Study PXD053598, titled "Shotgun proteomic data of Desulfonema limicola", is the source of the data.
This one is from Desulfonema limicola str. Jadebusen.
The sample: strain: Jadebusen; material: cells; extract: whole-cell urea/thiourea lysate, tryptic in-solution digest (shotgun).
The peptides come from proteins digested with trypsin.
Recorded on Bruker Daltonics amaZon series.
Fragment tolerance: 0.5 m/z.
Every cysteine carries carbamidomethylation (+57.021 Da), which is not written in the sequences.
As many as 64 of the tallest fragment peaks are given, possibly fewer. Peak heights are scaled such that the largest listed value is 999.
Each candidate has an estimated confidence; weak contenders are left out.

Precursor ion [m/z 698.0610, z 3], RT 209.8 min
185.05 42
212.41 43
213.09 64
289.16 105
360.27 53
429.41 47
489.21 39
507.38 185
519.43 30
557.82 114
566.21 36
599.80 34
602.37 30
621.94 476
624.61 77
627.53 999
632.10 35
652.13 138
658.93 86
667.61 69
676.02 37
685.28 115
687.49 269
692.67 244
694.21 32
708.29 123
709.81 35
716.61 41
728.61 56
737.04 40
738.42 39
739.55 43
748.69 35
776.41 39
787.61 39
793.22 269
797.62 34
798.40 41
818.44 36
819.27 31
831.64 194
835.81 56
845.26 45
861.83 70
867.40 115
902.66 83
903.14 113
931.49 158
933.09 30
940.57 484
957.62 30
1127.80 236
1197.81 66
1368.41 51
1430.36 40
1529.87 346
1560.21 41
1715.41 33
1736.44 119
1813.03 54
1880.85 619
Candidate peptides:
#1 IVPFGPDISSAIFALGFANR: 90%
Mods: none | Mass error: +21.9 ppm | Intensity explained: 39% | Bonds covered: 7 of 19 | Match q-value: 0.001 | Taxon: Desulfonema limicola | Measured neutral mass: 2091.161 Da
Annotation: 185.05: a2; 213.09: b2; 289.16: y2; 360.27: y3; 489.21: y4-H2O; 507.38: y4 or b10^2; 627.53: y12^2; 708.29: b14^2 or b7-H2O; 793.22: b16^2; 818.44: y16^2; 867.40: b17^2; 902.66: b18^2; 931.49: y18-H2O^2; 940.57: y18^2; 1197.81: b12